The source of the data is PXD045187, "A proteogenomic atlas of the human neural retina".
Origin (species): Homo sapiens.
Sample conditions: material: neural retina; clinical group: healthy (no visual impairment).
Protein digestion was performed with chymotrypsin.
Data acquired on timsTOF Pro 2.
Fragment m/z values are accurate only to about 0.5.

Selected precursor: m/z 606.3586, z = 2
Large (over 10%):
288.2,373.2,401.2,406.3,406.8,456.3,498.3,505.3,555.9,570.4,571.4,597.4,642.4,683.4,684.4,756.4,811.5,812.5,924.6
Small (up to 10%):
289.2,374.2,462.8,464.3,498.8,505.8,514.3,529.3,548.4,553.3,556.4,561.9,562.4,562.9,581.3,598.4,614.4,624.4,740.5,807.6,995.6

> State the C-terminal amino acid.
Alanine (A).

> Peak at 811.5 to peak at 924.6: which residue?
The separation is 113.1, consistent with leucine or isoleucine (L/I) at residue mass 113.1.

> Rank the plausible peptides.
TDAIKLNPRLA [confident]

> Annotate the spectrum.
288.2 [b3+], 373.2 [a4+], 401.2 [b4+], 406.3 [y7++], 456.3 [y4+], 462.8 [y8++], 498.3 [y9++], 505.3 [b9++], 529.3 [b5+], 553.3 [y5-NH3+], 555.9 [y10++], 561.9 [b10++], 570.4 [y5+], 571.4 [y5+ 13C], 597.4 [precursor-H2O++], 614.4 [a6+], 624.4 [b6-H2O+], 642.4 [b6+], 683.4 [y6+], 684.4 [y6+ 13C], 756.4 [b7+], 811.5 [y7+], 812.5 [y7+ 13C], 924.6 [y8+], 995.6 [y9+]

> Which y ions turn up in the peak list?
y4, y5, y6, y7, y8, y9 and y10.

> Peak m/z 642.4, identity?
The annotation at m/z 642.4 is b6+, which stands for the first 6 residues (TDAIKL), charge 1+.

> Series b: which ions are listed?
b3, b4, b5, b6, b7, b9 and b10.

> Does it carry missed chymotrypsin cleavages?
Total missed: 2 (after L6 and L10).